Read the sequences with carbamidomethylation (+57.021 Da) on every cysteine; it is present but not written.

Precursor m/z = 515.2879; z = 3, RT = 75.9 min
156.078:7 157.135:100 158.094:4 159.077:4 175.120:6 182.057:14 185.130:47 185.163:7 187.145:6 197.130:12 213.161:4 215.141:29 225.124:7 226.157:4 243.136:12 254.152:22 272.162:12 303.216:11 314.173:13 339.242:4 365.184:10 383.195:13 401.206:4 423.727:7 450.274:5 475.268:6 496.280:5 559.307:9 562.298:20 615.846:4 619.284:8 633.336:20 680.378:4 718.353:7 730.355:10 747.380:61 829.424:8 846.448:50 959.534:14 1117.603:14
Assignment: ALELGTIVNASGDRK
Assignment confidence: near certain, 99%
Elemental formula: C65H114N20O23
Error: +3.4 ppm
Matched intensity: 86%
Cleavages seen: 10 of 14
Order not shown by the fragments: A1-L2, G5-T6, G12-D13, R14-K15
What each peak is: a2 = 157.135, int(GT) = 159.077, b2 = 185.130, int(TI-CO) = 187.145, int(TI-H2O) = 197.130, int(IV) = 213.161, int(TI) = 215.141, int(LE-H2O) = 225.124, int(LE) = 243.136, int(LGT-H2O) = 254.152, int(LGT) = 272.162, y2 = 303.216, b3 = 314.173, y7-H2O²⁺ = 365.184, int(ELGT) = 401.206, y8²⁺ = 423.727, y4 = 475.268, y11²⁺ = 559.307, y5 = 562.298, y12²⁺ = 615.846, y6 = 633.336, y7-NH3 = 730.355, y7 = 747.380, y8-NH3 = 829.424, y8 = 846.448, y9 = 959.534, y11 = 1117.603

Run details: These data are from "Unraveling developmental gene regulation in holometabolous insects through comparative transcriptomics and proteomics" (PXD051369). Sample origin: Bombyx mori. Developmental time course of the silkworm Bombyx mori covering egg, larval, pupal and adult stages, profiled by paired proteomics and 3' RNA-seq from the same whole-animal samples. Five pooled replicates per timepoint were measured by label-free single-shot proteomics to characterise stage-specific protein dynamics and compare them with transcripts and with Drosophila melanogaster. The sample: material: whole animal; time: egg, freshly laid (white); stage: egg. The digest was prepared with trypsin. Acquired on Orbitrap Exploris 480 with HCD.